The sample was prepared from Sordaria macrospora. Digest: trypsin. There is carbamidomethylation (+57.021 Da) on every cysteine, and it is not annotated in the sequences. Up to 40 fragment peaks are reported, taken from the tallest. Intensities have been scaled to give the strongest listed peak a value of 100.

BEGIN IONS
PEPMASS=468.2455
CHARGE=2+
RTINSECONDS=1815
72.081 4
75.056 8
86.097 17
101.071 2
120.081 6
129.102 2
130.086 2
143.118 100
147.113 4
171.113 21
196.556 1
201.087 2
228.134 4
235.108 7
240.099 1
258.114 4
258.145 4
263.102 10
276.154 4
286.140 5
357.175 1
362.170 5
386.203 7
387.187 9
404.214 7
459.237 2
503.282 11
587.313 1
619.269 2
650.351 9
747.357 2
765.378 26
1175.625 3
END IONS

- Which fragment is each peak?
  147.11 [y1]; 276.15 [y2]; 404.21 [y3]; 503.28 [y4]; 650.35 [y5]; 765.38 [y6]; 171.11 [b2]; 286.14 [b3]; 129.10 [y1-H2O]; 130.09 [y1-NH3]; 386.20 [y3-H2O]; 387.19 [y3-NH3]; 143.12 [a2]; 258.15 [a3]; 459.24 [precursor-H2O^2+]; 228.13 [internal-VQ]; 235.11 [internal-DF-CO]; 263.10 [internal-DF]; 357.18 [internal-VQE]; 362.17 [internal-DFV]; 72.08 [imm. V]; 86.10 [imm. L/I]; 101.07 [imm. Q]; 120.08 [imm. F]

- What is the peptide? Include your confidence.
  GIDFVQEK
P(correct): 0.99